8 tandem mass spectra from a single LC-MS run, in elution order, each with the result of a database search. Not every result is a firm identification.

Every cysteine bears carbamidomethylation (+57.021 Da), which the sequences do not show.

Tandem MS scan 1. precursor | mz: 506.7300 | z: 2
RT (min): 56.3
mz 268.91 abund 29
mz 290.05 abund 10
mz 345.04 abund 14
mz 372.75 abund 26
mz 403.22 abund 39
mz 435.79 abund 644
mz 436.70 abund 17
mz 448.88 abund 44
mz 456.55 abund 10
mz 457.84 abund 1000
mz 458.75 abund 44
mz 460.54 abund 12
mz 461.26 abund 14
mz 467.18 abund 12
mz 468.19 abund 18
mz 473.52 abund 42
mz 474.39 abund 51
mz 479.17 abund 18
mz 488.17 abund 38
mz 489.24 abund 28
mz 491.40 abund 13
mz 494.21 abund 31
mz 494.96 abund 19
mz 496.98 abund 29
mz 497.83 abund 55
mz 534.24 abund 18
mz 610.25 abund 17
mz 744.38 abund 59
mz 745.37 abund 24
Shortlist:
* TS(ph)PLMLDR	good, 90%
* T(ph)SPLMLDR	speculative, 5%
The doubt is over which residue is modified.
Formula: C39H70N11O16PS; Explained intensity: 53%; Observed mass: 1011.445 Da
What each peak is, taking the likeliest candidate: {"268.91": "b2", "372.75": "y6++", "403.22": "y3", "457.84": "precursor-H3PO4++", "479.17": "b4", "497.83": "precursor-H2O++", "610.25": "b5", "744.38": "y6", "745.37": "y6 isotope"}

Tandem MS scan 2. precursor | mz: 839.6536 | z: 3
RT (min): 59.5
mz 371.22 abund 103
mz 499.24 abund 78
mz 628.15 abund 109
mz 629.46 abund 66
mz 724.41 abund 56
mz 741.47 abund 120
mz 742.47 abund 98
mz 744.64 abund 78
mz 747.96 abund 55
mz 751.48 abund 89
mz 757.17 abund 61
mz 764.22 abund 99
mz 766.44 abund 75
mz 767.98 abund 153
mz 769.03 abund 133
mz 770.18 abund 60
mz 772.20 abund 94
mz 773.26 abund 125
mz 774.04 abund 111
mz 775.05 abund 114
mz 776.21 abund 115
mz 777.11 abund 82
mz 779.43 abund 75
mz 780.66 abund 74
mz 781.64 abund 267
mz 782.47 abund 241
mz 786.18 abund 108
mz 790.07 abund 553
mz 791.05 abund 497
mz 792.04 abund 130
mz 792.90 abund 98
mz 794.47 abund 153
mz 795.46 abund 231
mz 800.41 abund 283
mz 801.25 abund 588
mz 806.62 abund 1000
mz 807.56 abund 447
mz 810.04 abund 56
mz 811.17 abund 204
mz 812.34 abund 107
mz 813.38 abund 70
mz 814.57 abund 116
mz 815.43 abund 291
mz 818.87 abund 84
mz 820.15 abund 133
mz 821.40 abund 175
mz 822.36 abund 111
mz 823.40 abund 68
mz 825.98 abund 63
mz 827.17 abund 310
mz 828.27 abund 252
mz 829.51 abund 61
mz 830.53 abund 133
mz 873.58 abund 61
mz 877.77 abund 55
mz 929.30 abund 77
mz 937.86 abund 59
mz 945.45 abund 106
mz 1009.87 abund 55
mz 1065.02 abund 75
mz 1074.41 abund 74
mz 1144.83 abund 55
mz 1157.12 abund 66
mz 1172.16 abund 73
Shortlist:
* SADCS(ph)VQTDDEDNADWEQPVR	tentative, 50%
* S(ph)ADCSVQTDDEDNADWEQPVR	speculative, 35%
The doubt is over which residue is modified.
Observed mass: 2515.939 Da
What each peak is, taking the likeliest candidate: {"371.22": "y3", "499.24": "y4", "628.15": "y5", "806.62": "precursor-H3PO4+++", "811.17": "b7-NH3", "812.34": "b7-NH3 isotope", "814.57": "y6", "945.45": "b16++", "1009.87": "b17++", "1065.02": "b18-H2O++", "1172.16": "b20++"}

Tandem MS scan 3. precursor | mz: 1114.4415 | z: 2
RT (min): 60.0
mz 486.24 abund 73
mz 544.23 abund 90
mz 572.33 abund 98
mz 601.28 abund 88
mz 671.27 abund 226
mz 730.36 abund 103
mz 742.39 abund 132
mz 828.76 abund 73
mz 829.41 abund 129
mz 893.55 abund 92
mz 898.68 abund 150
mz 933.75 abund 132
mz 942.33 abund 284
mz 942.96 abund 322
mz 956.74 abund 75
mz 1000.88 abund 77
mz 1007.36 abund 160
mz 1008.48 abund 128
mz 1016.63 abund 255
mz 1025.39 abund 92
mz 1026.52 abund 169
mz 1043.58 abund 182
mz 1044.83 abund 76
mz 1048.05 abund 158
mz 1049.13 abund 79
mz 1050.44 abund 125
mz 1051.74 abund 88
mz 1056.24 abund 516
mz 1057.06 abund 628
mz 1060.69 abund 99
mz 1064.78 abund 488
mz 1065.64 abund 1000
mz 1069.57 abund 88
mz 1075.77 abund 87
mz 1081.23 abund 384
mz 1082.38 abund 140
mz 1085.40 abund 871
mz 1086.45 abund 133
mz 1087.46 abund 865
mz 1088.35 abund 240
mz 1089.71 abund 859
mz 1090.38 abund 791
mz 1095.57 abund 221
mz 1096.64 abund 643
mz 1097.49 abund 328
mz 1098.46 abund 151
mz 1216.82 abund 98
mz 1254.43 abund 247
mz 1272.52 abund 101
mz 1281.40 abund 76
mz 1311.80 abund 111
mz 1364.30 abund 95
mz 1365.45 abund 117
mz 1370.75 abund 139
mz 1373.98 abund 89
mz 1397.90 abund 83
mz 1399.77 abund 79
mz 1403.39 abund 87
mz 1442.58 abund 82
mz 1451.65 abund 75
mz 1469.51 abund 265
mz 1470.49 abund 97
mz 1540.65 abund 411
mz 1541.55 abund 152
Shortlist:
* QSEPFVASQS(ph)PPYEDGSADH	firm, 99%
Formula: C92H131N24O39P; Explained intensity: 34%; Observed mass: 2226.868 Da
What each peak is: {"486.24": "y5", "544.23": "y10++", "572.33": "b5-NH3", "601.28": "y6", "671.27": "b6-NH3", "730.36": "y7", "742.39": "b7-NH3", "829.41": "b8-NH3", "893.55": "y8 or y17-H3PO4++", "942.33": "y17++", "1043.58": "b10-H3PO4", "1050.44": "y19++", "1065.64": "precursor-H3PO4++", "1087.46": "y10", "1088.35": "y10 isotope", "1254.43": "y11", "1365.45": "y12-NH3", "1442.58": "y14-H3PO4", "1451.65": "y13-H2O", "1469.51": "y13", "1470.49": "y13 isotope", "1540.65": "y14"}

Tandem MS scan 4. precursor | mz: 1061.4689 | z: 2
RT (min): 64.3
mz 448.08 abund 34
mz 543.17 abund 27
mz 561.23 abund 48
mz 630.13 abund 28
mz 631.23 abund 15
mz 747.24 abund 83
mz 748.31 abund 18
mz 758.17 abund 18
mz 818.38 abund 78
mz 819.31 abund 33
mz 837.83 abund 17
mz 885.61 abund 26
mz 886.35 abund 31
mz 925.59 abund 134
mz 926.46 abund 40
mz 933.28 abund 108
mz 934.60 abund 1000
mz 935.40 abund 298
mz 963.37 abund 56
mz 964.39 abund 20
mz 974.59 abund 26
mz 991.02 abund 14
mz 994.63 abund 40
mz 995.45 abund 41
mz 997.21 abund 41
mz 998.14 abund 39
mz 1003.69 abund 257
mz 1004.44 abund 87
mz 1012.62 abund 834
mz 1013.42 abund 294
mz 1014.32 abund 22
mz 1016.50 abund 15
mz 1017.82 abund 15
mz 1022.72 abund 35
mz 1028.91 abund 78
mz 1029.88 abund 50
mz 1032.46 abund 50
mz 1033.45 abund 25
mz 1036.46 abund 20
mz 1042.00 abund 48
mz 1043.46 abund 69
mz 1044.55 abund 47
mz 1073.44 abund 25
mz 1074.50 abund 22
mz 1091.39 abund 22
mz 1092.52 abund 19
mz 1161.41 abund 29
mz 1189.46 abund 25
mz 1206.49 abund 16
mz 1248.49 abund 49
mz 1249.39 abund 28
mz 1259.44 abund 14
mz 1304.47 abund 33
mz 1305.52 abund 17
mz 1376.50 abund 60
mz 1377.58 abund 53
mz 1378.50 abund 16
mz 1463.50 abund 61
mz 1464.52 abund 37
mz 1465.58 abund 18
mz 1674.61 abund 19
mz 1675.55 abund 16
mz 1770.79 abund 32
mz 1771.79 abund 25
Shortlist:
* SS(ph)PPPLSGASEVDAGELGSER	tentative, 60%
* S(ph)SPPPLSGASEVDAGELGSER	speculative, 35%
The doubt is over which residue is modified.
Observed mass: 2120.923 Da
What each peak is, taking the likeliest candidate: {"543.17": "y5-H2O", "747.24": "y7", "748.31": "y7 isotope", "818.38": "y8", "819.31": "y8 isotope", "925.59": "y19-H2O++", "933.28": "y9", "934.60": "y19++", "1012.62": "precursor-H3PO4++", "1032.46": "y10", "1033.45": "y10 isotope", "1091.39": "b12-H3PO4", "1092.52": "b12-H3PO4 isotope", "1189.46": "b12", "1206.49": "b13-H3PO4", "1248.49": "y12", "1249.39": "y12 isotope", "1304.47": "b13", "1305.52": "b13 isotope", "1376.50": "y14", "1377.58": "y14 isotope", "1674.61": "b17", "1675.55": "b17 isotope", "1770.79": "y18", "1771.79": "y18 isotope"}

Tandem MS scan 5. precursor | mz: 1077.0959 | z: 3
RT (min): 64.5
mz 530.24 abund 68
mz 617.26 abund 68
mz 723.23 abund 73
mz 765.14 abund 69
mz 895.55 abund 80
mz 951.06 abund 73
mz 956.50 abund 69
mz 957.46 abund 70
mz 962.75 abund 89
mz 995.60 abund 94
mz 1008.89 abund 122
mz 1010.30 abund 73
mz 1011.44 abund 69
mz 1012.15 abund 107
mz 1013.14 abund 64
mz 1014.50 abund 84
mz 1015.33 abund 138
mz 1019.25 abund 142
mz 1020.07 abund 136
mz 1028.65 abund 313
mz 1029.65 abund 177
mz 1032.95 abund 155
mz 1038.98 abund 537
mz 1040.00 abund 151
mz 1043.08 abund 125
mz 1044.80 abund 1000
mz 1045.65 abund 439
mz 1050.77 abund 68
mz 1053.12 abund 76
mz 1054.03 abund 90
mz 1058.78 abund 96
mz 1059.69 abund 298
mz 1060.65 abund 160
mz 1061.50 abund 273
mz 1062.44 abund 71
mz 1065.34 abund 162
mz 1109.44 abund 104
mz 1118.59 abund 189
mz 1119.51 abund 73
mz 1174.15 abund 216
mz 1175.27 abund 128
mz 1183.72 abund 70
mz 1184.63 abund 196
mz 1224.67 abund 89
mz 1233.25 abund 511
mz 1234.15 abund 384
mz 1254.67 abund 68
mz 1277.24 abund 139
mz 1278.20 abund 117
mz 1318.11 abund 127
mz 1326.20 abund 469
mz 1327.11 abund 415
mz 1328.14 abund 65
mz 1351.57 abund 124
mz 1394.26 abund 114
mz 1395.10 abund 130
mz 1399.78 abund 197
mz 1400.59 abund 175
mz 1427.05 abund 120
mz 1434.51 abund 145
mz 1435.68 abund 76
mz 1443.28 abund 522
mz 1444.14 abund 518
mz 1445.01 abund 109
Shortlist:
* STGVSFWTQDSDENEQERQS(ph)DTEDGSSK	tentative, 40%
* STGVSFWTQDS(ph)DENEQERQSDTEDGSSK	speculative, 20%
* STGVSFWTQDSDENEQERQSDTEDGS(ph)SK	speculative, 10%
* STGVSFWTQDSDENEQERQSDTEDGSS(ph)K	speculative, 10%
* something unlisted	speculative, 20%
The doubt is over which residue is modified.
Observed mass: 3228.266 Da
What each peak is, taking the likeliest candidate: {"723.23": "y7", "895.55": "y15++", "951.06": "y16-H2O++", "995.60": "y25+++", "1012.15": "y18-H3PO4++", "1014.50": "y26+++", "1044.80": "precursor-H3PO4+++", "1109.44": "b10", "1118.59": "y19++", "1233.25": "y21++", "1277.24": "y22-H3PO4++", "1326.20": "y22++", "1394.26": "y24-H3PO4++", "1399.78": "y23++", "1443.28": "y24++"}

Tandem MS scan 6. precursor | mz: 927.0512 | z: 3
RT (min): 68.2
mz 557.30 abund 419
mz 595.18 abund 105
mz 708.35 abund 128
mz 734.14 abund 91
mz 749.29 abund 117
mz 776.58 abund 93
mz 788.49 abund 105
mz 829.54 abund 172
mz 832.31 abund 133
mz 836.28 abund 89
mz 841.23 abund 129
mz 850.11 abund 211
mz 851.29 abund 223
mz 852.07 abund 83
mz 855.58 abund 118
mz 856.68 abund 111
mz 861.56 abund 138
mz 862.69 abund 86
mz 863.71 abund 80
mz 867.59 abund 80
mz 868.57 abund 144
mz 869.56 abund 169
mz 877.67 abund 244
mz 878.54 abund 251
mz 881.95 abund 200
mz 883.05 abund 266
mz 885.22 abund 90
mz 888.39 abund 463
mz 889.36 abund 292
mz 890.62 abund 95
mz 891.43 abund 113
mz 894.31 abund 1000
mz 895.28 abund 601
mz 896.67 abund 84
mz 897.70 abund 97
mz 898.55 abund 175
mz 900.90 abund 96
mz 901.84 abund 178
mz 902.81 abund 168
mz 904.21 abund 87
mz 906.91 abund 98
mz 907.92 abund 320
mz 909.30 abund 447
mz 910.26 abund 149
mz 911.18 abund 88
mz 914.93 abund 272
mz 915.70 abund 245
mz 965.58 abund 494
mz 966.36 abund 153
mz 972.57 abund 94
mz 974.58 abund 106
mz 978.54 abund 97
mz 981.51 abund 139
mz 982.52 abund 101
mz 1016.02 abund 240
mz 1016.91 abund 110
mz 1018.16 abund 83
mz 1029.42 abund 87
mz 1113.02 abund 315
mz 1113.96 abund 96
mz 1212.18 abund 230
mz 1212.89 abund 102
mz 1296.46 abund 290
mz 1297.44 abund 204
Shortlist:
* DSVDSGSTTPNS(ph)PVSESALCIPSS(ph)PK	tentative, 60%
* DSVDSGSTTPNS(ph)PVSESALCIPS(ph)SPK	speculative, 15%
* something unlisted	speculative, 25%
The doubt is over which residue is modified.
Observed mass: 2778.132 Da
What each peak is, taking the likeliest candidate: {"595.18": "y5", "708.35": "y6", "749.29": "b8", "776.58": "y14++", "832.31": "b9-H2O", "894.31": "precursor-H3PO4+++", "965.58": "y17++", "981.51": "y8", "982.52": "y8 isotope", "1016.02": "y18++"}

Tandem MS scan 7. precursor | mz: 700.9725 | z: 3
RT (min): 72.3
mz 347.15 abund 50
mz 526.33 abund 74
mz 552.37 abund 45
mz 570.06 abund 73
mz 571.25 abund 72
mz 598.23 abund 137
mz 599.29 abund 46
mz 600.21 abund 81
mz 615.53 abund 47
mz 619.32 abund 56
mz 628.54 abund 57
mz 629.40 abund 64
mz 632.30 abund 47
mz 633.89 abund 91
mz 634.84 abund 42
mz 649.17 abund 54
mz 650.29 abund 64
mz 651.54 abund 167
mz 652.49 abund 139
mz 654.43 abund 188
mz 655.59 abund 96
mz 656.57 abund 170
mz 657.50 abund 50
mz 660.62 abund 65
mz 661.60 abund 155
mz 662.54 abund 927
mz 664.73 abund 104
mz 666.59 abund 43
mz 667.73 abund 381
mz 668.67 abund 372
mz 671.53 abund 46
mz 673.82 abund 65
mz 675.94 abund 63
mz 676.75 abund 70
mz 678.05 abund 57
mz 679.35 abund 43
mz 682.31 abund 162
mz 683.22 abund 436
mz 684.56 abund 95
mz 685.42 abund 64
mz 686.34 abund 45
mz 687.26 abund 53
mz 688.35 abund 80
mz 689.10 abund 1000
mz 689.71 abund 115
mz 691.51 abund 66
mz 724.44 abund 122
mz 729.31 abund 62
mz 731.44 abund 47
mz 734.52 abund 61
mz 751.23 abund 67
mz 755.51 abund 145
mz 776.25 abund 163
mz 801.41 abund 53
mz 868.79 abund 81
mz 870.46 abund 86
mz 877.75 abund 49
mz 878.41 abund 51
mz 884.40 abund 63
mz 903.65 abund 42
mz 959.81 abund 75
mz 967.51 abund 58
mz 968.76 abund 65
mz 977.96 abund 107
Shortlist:
* AGSDGDIMDS(ph)STETPPISIK	tentative, 40%
* AGS(ph)DGDIMDSSTETPPISIK	speculative, 25%
* AGSDGDIMDSS(ph)TETPPISIK	speculative, 20%
* AGSDGDIMDSST(ph)ETPPISIK	speculative, 5%
The doubt is over which residue is modified.
Observed mass: 2099.896 Da
What each peak is, taking the likeliest candidate: {"347.15": "y3", "598.23": "b7-H2O", "599.29": "b7-H2O isotope", "600.21": "b12-H2O++", "654.43": "y6", "655.59": "y6 isotope", "664.73": "b13-H2O++", "678.05": "y12++", "724.44": "b14++", "729.31": "b8-H2O", "755.51": "y7", "868.79": "b17-H2O++", "884.40": "y8", "967.51": "y9-H2O", "977.96": "b19++ or y18-H2O++"}

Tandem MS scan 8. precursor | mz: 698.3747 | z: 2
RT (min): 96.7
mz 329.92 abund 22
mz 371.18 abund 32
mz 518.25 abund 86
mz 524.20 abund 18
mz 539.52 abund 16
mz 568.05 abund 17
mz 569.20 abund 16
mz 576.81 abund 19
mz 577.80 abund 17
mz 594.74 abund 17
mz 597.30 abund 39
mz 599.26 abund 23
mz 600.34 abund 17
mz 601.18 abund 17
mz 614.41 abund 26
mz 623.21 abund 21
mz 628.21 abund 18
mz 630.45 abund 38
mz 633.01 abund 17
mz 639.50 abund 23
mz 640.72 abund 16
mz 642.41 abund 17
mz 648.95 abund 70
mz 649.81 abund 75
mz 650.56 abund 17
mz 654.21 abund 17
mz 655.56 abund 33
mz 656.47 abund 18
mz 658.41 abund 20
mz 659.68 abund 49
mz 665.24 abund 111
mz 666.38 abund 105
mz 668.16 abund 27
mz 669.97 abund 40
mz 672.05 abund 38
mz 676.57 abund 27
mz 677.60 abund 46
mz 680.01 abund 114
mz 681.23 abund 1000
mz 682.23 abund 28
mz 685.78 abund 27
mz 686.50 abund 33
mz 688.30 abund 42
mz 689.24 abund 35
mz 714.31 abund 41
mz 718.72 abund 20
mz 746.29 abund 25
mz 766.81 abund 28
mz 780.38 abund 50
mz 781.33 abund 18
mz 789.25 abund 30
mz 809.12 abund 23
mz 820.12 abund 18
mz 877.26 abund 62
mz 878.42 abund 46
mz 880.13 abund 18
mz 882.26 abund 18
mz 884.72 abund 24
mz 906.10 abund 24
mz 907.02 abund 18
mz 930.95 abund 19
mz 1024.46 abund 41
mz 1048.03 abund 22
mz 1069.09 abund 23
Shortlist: unidentified
Observed mass: 1394.735 Da

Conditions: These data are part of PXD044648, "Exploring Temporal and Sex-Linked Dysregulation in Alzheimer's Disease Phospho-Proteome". Sample organism: Mus musculus. Proteolytic enzyme: trypsin. Fragment spectra were generated by CID and measured on LTQ Orbitrap Elite. Expect fragment mass errors of up to 0.5 m/z.